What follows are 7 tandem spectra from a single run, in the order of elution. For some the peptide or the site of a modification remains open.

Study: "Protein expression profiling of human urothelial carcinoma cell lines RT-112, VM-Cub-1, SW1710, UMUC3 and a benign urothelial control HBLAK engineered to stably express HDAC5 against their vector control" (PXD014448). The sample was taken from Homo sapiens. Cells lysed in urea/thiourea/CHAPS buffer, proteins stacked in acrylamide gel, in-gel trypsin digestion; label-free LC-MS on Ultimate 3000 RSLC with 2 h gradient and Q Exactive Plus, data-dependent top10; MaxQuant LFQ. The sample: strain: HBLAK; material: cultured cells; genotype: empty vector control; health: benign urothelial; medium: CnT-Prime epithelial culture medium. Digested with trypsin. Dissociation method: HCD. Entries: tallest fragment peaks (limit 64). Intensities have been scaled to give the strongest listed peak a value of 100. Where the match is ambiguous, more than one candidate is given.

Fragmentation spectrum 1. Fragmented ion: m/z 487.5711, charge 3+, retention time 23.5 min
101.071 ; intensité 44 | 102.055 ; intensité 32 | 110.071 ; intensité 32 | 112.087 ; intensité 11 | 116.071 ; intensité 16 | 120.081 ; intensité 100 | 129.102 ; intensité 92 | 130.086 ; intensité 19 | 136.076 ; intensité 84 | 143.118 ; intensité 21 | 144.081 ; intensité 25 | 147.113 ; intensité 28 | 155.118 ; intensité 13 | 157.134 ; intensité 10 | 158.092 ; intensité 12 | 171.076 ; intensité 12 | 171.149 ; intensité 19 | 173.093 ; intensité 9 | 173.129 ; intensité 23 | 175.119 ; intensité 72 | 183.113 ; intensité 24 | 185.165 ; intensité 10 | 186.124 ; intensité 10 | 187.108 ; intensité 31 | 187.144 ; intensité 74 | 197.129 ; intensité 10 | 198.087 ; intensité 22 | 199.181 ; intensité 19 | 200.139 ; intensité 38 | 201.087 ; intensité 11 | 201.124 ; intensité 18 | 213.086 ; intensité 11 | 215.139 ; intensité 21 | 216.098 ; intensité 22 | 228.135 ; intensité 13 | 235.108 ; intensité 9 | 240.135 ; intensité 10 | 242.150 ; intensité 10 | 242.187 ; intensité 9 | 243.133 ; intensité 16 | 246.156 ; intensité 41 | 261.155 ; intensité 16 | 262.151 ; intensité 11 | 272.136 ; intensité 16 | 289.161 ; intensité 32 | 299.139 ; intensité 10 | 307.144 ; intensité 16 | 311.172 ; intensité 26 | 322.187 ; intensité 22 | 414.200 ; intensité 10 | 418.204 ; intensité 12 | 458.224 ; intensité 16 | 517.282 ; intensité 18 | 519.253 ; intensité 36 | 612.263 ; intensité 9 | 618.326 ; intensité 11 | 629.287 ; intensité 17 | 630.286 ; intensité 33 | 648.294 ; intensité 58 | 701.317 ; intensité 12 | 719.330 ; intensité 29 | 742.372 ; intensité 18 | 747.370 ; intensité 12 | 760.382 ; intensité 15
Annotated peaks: y1 = 175.119, y2 = 289.161, y3 = 418.204, y4 = 519.253, y5 = 648.294, y6 = 719.330, b2 = 216.098, b4 = 458.224, b6 = 629.287, b7 = 742.372, y1-NH3 = 158.092, y2-NH3 = 272.136, y5-H2O = 630.286, y6-H2O = 701.317, b2-H2O = 198.087, b3-H2O = 311.172, b6-NH3 = 612.263, a1 = 101.071, LEGN internal = 414.200, E immonium = 102.055, R-NH3 immonium = 112.087
Suggested sequence: [+57.0215]-ASLEGNLAETENR
Probability: 0.70

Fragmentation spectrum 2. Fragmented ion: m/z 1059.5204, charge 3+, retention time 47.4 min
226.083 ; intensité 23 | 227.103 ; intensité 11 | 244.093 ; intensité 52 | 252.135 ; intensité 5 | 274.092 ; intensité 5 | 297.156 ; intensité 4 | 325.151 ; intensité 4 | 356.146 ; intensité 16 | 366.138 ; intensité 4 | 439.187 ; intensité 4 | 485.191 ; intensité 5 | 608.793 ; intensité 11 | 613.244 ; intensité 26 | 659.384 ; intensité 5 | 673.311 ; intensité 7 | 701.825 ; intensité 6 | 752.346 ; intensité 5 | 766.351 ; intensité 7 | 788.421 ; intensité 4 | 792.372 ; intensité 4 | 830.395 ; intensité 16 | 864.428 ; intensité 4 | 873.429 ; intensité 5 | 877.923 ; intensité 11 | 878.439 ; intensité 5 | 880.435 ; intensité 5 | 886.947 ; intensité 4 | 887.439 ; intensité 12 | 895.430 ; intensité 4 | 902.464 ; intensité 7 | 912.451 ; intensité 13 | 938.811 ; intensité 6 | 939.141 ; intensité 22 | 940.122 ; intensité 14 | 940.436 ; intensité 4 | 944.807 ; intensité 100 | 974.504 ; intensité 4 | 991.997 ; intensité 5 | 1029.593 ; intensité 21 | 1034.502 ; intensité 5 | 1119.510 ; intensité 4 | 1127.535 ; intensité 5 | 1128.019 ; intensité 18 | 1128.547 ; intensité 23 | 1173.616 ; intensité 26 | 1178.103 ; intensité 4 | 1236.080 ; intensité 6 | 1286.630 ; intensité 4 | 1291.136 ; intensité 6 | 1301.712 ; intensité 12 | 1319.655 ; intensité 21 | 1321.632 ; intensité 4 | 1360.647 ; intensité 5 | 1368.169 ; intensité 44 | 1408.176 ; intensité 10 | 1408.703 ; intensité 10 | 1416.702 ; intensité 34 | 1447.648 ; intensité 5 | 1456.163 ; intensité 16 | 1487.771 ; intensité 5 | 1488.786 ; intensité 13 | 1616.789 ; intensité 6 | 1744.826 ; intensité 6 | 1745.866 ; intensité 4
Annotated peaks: y6 = 659.384, y7 = 788.421, y8 = 902.464, y11 = 1173.616, y12 = 1301.712, y14 = 1487.771, y18^2 = 991.997, y20^2 = 1128.547, y21^2 = 1178.103, y23^2 = 1291.136, y24^2 = 1319.655, y25^2 = 1368.169, y26^2 = 1416.702, y26^3 = 944.807, b2 = 244.093, b16 = 1744.826, y16-NH3^2 = 864.428, y26-NH3^2 = 1408.176, b2-H2O = 226.083, b3-H2O = 325.151, PPG internal = 252.135, y14+i = 1488.786
Suggested sequence: ENVPPGPEVC[+57.0215]ITHQEGEKISANENSLAVR isolated at M+2
Probability: 0.99

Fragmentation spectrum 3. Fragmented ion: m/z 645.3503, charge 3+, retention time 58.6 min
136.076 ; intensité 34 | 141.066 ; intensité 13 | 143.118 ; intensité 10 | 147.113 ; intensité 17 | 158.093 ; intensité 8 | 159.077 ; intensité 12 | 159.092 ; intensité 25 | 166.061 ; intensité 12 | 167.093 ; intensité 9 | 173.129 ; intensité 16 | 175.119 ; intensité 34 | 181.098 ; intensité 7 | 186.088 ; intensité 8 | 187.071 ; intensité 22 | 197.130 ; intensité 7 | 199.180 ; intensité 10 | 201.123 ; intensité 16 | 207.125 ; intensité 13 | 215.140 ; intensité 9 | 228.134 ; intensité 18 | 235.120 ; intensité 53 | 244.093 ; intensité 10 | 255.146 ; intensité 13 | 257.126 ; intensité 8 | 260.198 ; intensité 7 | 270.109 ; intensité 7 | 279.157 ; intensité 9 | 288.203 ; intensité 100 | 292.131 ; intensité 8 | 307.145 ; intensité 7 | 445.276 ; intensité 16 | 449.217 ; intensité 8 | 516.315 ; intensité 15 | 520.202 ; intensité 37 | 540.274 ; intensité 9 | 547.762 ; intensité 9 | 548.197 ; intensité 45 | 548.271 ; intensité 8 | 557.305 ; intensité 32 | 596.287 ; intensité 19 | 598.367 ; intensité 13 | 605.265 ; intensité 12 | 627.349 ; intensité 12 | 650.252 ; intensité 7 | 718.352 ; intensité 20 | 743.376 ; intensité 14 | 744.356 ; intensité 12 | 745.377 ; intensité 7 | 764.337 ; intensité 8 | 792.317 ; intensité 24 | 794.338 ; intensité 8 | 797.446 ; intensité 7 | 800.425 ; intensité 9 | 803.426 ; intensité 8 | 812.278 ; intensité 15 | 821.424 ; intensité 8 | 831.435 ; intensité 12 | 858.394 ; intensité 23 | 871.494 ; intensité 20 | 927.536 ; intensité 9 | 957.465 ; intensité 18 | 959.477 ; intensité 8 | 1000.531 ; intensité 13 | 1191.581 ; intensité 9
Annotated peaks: y1 = 147.113, y2 = 260.198, y4 = 445.276, y5 = 516.315, y9 = 871.494, y10 = 1000.531, y16^2 = 831.435, b7 = 821.424, b11 = 1191.581, b14^2 = 745.377, y6-NH3 = 627.349, y8-NH3 = 797.446, b2-H2O = 255.146, Y immonium = 136.076
Suggested sequence: [+57.0215]-SKGIYQSLEGAVQAGQLK
Probability: 0.55
Other candidates: SK[+57.0215]GIYQSLEGAVQAGQLK (prob. 0.05)
The doubt is over which residue is modified.

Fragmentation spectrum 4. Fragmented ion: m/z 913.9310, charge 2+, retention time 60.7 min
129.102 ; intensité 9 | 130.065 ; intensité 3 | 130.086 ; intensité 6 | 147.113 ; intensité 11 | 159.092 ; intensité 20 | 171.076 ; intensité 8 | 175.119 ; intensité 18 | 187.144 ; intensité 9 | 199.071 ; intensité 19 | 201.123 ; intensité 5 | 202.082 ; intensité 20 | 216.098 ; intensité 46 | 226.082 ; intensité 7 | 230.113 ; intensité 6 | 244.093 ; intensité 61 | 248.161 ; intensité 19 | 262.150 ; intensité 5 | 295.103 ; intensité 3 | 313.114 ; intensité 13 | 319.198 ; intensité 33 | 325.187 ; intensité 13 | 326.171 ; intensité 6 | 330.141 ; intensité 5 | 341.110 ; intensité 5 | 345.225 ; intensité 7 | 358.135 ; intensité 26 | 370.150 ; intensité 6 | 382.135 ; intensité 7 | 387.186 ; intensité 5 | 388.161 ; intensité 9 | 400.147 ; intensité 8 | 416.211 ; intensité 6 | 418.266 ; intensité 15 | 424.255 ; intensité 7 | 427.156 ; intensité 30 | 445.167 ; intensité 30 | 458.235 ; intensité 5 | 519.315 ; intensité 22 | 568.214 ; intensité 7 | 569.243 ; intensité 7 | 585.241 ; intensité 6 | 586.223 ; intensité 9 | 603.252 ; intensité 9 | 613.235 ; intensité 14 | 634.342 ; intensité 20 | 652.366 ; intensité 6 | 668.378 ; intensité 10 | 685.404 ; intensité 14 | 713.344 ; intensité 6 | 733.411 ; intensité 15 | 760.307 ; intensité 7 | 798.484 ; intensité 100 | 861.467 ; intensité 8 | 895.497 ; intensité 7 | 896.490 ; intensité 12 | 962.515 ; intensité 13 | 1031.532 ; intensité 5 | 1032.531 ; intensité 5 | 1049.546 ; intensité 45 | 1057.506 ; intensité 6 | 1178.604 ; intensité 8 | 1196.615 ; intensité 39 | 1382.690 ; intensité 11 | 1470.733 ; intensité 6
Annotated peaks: y1 = 147.113, y2 = 248.161, y3 = 319.198, y4 = 418.266, y5 = 519.315, y6 = 634.342, y7 = 733.411, y8 = 861.467, y9 = 962.515, y10 = 1049.546, y11 = 1196.615, y12 = 1382.690, b2 = 244.093, b3 = 358.135, b4 = 445.167, y1-H2O = 129.102, y1-NH3 = 130.086, y10-H2O = 1031.532, y11-H2O = 1178.604, b2-H2O = 226.082, b3-NH3 = 341.110, b4-H2O = 427.156, b5-H2O = 613.235, b6-H2O = 760.307, a2 = 216.098, a3 = 330.141, TV internal = 201.123, NS internal = 202.082, TQ internal = 230.113, NSW-H2O internal = 370.150, DTVA internal = 387.186, NSW internal = 388.161, STQV internal = 416.211, W immonium = 159.092, y10-H2O+i = 1032.531
Suggested sequence: [+57.0215]-GENSWFSTQVDTVATK
Probability: 0.60
Other candidates: GE[+57.0215]NSWFSTQVDTVATK (prob. 0.05)
The doubt is over which residue is modified.

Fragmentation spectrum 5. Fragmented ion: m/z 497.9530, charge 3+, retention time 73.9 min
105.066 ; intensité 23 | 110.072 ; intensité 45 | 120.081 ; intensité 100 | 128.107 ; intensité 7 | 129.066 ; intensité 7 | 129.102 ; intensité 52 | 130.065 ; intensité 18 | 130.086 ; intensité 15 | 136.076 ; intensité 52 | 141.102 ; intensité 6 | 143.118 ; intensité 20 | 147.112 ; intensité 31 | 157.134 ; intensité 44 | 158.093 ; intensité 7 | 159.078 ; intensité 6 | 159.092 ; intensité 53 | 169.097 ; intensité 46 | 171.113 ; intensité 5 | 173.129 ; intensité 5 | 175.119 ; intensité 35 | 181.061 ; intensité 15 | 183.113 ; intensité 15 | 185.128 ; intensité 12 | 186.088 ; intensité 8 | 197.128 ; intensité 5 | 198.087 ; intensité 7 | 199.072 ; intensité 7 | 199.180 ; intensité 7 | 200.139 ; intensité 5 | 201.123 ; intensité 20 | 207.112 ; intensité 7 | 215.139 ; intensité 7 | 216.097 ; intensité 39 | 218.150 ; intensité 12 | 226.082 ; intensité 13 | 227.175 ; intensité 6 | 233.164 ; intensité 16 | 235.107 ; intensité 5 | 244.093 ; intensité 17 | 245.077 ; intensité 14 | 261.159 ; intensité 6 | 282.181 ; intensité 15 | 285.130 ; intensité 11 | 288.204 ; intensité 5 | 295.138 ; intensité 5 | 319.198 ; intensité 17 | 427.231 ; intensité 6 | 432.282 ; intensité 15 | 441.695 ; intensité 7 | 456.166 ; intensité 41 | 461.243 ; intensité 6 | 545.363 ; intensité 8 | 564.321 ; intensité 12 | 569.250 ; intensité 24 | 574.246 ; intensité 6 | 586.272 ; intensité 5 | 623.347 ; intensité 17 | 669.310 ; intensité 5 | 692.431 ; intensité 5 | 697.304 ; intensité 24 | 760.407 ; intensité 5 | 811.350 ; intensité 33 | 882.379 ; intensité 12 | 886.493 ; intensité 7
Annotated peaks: y1 = 147.112, y2 = 218.150, y3 = 319.198, y4 = 432.282, y5 = 545.363, y6 = 692.431, b2 = 244.093, b5 = 574.246, y1-H2O = 129.102, y1-NH3 = 130.086, y2-H2O = 200.139, y2-NH3 = 201.123, b2-H2O = 226.082, a2 = 216.097, F immonium = 120.081
Suggested sequence: [+57.0215]-GESKDLLFILTAK
Probability: 0.70

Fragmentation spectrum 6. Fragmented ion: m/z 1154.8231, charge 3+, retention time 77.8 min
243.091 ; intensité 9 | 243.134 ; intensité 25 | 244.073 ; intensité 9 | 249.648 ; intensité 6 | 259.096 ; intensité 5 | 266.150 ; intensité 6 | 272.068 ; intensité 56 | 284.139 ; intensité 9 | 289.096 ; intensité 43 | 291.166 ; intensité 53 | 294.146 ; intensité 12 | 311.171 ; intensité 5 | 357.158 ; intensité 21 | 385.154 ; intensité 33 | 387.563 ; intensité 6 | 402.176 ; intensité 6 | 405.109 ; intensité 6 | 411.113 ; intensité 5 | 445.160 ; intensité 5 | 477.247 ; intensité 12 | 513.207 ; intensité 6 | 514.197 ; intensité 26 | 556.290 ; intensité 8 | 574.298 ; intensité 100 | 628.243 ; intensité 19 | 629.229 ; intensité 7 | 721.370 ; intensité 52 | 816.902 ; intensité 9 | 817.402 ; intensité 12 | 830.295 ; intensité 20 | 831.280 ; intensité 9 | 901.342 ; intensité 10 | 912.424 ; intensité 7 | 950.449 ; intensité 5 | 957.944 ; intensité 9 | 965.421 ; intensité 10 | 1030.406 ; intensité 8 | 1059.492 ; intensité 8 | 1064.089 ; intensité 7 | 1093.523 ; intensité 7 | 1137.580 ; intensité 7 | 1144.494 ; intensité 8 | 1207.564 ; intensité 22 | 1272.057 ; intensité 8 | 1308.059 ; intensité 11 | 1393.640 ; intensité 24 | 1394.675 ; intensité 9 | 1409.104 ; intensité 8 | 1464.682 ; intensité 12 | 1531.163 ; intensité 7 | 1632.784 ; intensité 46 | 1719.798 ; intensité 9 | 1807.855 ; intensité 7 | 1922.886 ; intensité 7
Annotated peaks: y3 = 291.166, y4 = 477.247, y5 = 574.298, y6 = 721.370, y8 = 965.421, y9 = 1093.523, y10 = 1207.564, y11 = 1393.640, y12 = 1464.682, y14 = 1632.784, y14^2 = 816.902, y15 = 1719.798, y23^2 = 1272.057, b2 = 289.096, b3 = 402.176, y5-H2O = 556.290, b2-NH3 = 272.068, b3-NH3 = 385.154, b4-H2O = 513.207, b4-NH3 = 514.197, b5-H2O = 628.243, b5-NH3 = 629.229, b7-H2O = 830.295, b7-NH3 = 831.280, b8-H2O = 901.342, LE internal = 243.134, PW internal = 284.139, y14^2+i = 817.402
Suggested sequence: QC[+57.0215]LEDSDAGASNEYDSSPAAWNKEDFPWSGK isolated at M+1
Probability: 0.80
Other candidates: QC[+57.0215]LEDSDAGASN[+0.9840]EYDSSPAAWNKEDFPWSGK (prob. 0.05)
The 1 Da shift has two readings: isotope or deamidation.

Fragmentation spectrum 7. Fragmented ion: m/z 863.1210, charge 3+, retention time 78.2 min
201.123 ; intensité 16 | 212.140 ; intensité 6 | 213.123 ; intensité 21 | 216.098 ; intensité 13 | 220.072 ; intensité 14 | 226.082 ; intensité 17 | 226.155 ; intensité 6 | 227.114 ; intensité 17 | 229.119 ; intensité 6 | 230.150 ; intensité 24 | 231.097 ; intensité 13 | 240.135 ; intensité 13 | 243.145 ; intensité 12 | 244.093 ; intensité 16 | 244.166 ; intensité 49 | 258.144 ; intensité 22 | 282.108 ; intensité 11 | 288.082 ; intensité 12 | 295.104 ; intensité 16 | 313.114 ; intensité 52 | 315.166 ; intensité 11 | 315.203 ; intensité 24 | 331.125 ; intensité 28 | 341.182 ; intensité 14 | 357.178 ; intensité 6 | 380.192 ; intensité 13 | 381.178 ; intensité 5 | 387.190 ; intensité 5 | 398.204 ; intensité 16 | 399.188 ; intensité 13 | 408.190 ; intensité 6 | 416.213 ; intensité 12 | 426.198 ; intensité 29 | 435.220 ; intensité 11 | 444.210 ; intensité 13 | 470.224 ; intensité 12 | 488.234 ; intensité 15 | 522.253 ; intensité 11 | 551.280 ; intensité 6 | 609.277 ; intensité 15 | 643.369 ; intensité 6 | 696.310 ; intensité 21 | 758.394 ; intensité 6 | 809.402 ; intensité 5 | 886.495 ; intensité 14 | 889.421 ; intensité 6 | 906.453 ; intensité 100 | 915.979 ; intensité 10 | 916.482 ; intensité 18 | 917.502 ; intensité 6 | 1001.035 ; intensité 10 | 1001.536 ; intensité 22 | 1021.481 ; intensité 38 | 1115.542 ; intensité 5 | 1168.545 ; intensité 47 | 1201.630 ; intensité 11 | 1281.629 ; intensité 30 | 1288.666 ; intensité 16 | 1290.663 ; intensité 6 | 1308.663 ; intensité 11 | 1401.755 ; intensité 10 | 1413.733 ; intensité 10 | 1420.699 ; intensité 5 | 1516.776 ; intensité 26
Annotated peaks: y2 = 244.166, y3 = 315.203, y6 = 643.369, y7 = 758.394, y8 = 886.495, y9 = 1001.536, y11 = 1201.630, y12 = 1288.666, y13 = 1401.755, y14 = 1516.776, y17^2 = 915.979, y19^2 = 1001.035, b2 = 258.144, b4 = 488.234, y2-H2O = 226.155, b2-H2O = 240.135, b3-H2O = 341.182, b4-H2O = 470.224, a2 = 230.150, DQS-H2O internal = 313.114, TNV internal = 315.166, DQS internal = 331.125, DQSI internal = 444.210, y17^2+i = 916.482
Suggested sequence: [+57.0215]-ISTEVGITNVDLSTVDKDQSIAPK
Probability: 0.70